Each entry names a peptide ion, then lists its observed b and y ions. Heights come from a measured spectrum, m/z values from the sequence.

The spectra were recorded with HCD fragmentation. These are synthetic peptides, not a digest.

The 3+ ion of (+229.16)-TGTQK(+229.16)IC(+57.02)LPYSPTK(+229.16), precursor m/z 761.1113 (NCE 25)
680.905:999 b8^2+ | 921.524:553 y6 | 624.363:303 b7^2+ | 854.479:303 b11^2+ | 574.376:232 y3
810.963:214 b10^2+ | 729.431:196 b9^2+ | 661.408:143 y4 | 544.347:125 b6^2+ | 376.276:89 y1
461.266:89 y6^2+ | 976.058:71 y13^2+ | 487.805:54 b5^2+ | 1034.608:54 y7 | 1194.639:54 y8
1360.802:54 b8 | 331.218:36 b1 | 824.472:36 y5 | 1247.718:36 b7 | 1307.723:36 y9
832.994:18 y10^2+ | 953.529:18 b13^2+ | 1087.688:18 b6

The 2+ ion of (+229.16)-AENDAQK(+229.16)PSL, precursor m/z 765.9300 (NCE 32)
608.340:999 b7^2+ | 659.320:380 b4 | 872.540:200 y6 | 700.383:140 b9^2+ | 430.250:130 b2
301.207:120 b1 | 673.445:120 y4 | 316.187:80 y3 | 858.415:70 b6 | 730.357:60 b5
1101.610:50 y8 | 544.293:40 b3 | 656.867:40 b8^2+ | 801.503:40 y5 | 1230.653:30 y9
987.567:20 y7 | 1215.673:20 b7 | 219.134:10 y2

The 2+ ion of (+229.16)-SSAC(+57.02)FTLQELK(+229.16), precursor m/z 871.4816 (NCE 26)
376.276:999 y1 | 489.360:759 y2 | 1253.603:599 b9 | 746.461:539 y4 | 1366.687:470 b10
996.502:450 b7 | 618.402:440 y3 | 960.593:410 y6 | 635.302:400 b4 | 883.418:400 b6
782.370:360 b5 | 859.545:360 y5 | 1124.561:350 b8 | 317.202:340 b1 | 475.271:340 b3
1267.692:310 y8 | 1107.661:280 y7 | 404.234:270 b2 | 1425.761:270 y10 | 1338.729:210 y9

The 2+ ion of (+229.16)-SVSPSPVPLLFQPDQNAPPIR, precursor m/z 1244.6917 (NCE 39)
503.303:999 b3 | 795.447:799 y7 | 416.271:589 b2 | 317.202:579 b1 | 1605.875:549 y14
687.387:460 b5 | 883.509:460 b7 | 1007.527:460 y9 | 482.309:370 y4 | 175.119:160 y1
1282.654:150 y11 | 553.346:120 y5 | 1135.585:100 y10 | 1395.738:100 y12 | 1093.646:90 b9
1206.729:80 b10 | 1801.996:70 y16 | 1986.081:70 y18

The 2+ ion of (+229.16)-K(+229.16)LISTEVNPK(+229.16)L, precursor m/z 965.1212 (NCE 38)
586.413:999 y3 | 587.428:579 b1 | 1343.830:360 b8 | 1130.719:260 b6 | 813.596:230 b3
899.574:220 b10^2+ | 1229.787:210 b7 | 565.863:120 b6^2+ | 672.419:120 b8^2+ | 799.524:110 y5
900.628:110 b4 | 1116.646:110 y8 | 1342.814:90 y10 | 615.397:70 b7^2+ | 1001.676:60 b5
928.567:50 y6 | 1029.614:50 y7 | 489.360:40 y2 | 501.342:10 b5^2+

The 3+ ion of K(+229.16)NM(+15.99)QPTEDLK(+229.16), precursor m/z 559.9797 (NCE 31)
931.530:999 y6 | 472.308:599 b2 | 747.402:584 b4 | 466.269:553 y6^2+ | 310.175:492 b3^2+
604.387:461 y3 | 376.276:446 y1 | 489.360:384 y2 | 733.429:353 y4 | 619.344:338 b3
834.477:277 y5 | 374.205:108 b4^2+ | 844.455:108 b5 | 537.776:46 b7^2+ | 595.290:31 b8^2+
1059.588:31 y7

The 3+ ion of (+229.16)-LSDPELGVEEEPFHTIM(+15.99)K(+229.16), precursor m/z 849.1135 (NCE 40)
545.313:999 b3 | 771.409:420 b5 | 376.276:340 y1 | 941.514:340 b7 | 343.254:200 b1
884.493:150 b6 | 430.286:100 b2 | 1040.583:80 b8 | 523.311:60 y2 | 636.395:60 y3
642.366:60 b4 | 737.443:60 y4 | 1169.625:60 b9 | 1427.710:50 b11 | 1298.668:40 b10
437.755:30 y5^2+ | 874.502:20 y5 | 1118.623:10 y7 | 1524.763:10 b12

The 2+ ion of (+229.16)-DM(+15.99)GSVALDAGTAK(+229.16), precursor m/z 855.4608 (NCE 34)
676.419:999 y5 | 345.197:437 b1 | 376.276:437 y1 | 447.313:312 y2 | 791.446:312 y6
975.567:312 y8 | 605.382:250 y4 | 1034.503:250 b8 | 904.530:187 y7 | 548.361:125 y3
735.354:125 b5 | 806.392:125 b6 | 919.476:125 b7 | 1074.636:125 y9 | 1218.689:125 y11
492.233:62 b2 | 636.286:62 b4

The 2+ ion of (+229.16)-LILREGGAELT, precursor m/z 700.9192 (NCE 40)
584.848:999 b9^2+ | 343.254:989 b1 | 456.338:789 b2 | 569.422:440 b3 | 120.066:290 y1
233.150:240 y2 | 520.327:230 b8^2+ | 1058.584:140 y10 | 484.808:120 b7^2+ | 641.390:110 b10^2+
1168.689:100 b9 | 427.787:90 b5^2+ | 945.500:80 y9 | 832.416:40 y8 | 1039.646:40 b8
725.523:20 b4

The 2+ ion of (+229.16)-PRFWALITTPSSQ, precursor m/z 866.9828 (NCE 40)
500.800:999 b6^2+ | 234.108:849 y2 | 147.076:669 y1 | 418.193:649 y4 | 1000.593:649 b6
887.509:460 b5 | 557.342:400 b7^2+ | 321.140:190 y3 | 607.866:190 b8^2+ | 1113.677:160 b7
483.324:130 b2 | 816.472:100 b4 | 1214.725:100 b8 | 519.241:80 y5 | 1315.772:60 b9
630.393:50 b3 | 658.390:30 b9^2+

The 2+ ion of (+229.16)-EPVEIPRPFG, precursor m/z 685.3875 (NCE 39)
359.213:999 b1 | 1011.562:729 y9 | 684.377:579 b4 | 320.160:410 y3 | 686.398:330 y6
525.811:270 b7^2+ | 797.461:260 b5 | 573.314:220 y5 | 555.334:110 b3 | 815.441:80 y7
223.108:60 y2 | 456.266:50 b2 | 914.509:50 y8 | 647.871:30 b9^2+ | 476.262:20 y4
894.513:20 b6

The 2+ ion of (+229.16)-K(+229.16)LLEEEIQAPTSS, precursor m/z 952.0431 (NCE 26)
756.956:999 b9^2+ | 721.437:669 b8^2+ | 391.182:629 y4 | 462.219:200 y5 | 657.408:180 b7^2+
600.866:150 b6^2+ | 1512.904:150 b9 | 1441.867:110 b8 | 856.006:90 b11^2+ | 1313.808:90 b7
1200.724:60 b6 | 899.522:50 b12^2+ | 294.130:30 y3 | 590.278:30 y6 | 805.482:30 b10^2+
193.082:20 y2 | 587.428:20 b1 | 700.512:20 b2 | 813.596:20 b3 | 942.639:20 b4
1071.681:20 b5

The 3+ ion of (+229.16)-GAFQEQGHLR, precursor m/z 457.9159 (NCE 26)
505.297:999 b3 | 482.283:949 y4 | 610.342:569 y5 | 358.229:539 b2 | 633.356:539 b4
739.385:420 y6 | 762.398:290 b5 | 120.081:240 imm F | 175.119:160 y1 | 288.203:150 y2
425.262:150 y3 | 241.645:120 y4^2+ | 305.675:120 y5^2+ | 213.135:110 y3^2+ | 542.772:100 b8^2+
543.278:70 y9^2+ | 370.196:60 y6^2+ | 599.314:50 b9^2+ | 947.478:40 b7 | 434.225:30 y7^2+
890.457:30 b6 | 287.192:20 b1 | 867.443:20 y7 | 507.759:10 y8^2+